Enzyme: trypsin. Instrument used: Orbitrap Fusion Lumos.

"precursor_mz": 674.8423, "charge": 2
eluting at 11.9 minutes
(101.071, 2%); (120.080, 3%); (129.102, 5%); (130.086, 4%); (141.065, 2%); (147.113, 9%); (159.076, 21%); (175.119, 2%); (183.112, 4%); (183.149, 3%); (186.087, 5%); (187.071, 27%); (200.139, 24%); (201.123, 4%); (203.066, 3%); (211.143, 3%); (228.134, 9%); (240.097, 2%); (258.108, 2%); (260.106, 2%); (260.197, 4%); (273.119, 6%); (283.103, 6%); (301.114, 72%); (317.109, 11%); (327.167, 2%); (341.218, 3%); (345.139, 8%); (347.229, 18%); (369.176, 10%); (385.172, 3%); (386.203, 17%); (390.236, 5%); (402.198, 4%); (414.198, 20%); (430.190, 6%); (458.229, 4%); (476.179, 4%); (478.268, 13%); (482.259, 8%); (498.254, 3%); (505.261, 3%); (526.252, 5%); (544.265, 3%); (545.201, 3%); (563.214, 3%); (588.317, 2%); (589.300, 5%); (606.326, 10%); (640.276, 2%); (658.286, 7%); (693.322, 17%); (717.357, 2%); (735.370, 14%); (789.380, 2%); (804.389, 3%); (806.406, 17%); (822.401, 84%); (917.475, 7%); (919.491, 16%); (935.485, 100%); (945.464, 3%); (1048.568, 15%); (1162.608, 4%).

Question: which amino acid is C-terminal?
Lysine, K.

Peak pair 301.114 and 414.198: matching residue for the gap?
Peak-to-peak difference 113.084; matches leucine or isoleucine (L/I), residue mass 113.084.

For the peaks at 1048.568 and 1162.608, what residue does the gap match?
For a gap of 114.040, the match is asparagine (N), with residue mass 114.043.

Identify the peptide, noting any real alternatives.
DANILSEQMSLK
Certainty: firm

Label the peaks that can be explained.
935.485 = y8 | 822.401 = y7 | 301.114 = b3 | 187.071 = b2 | 200.139 = int(NI-CO) | 159.076 = a2 | 414.198 = b4 | 347.229 = y3 | 386.203 = a4 | 1048.568 = y9 | 735.370 = y6 | 478.268 = y4 | 606.326 = y5 | 147.113 = y1 | 228.134 = int(NI) | 345.139 = int(SEQ) | 917.475 = y8-H2O | 283.103 = b3-H2O | 273.119 = a3 | 129.102 = y1-H2O | 186.087 = int(AN) | 589.300 = y5-NH3 | 260.197 = y2 | 1162.608 = y10 | 476.179 = int(SEQM) | 130.086 = y1-NH3 | 201.123 = int(LS) | 183.112 = int(LS-H2O) | 804.389 = y7-H2O | 341.218 = int(NIL) | 588.317 = y5-H2O | 258.108 = int(EQ) | 717.357 = y6-H2O | 101.071 = imm(Q) | 240.097 = int(EQ-H2O) | 260.106 = int(QM)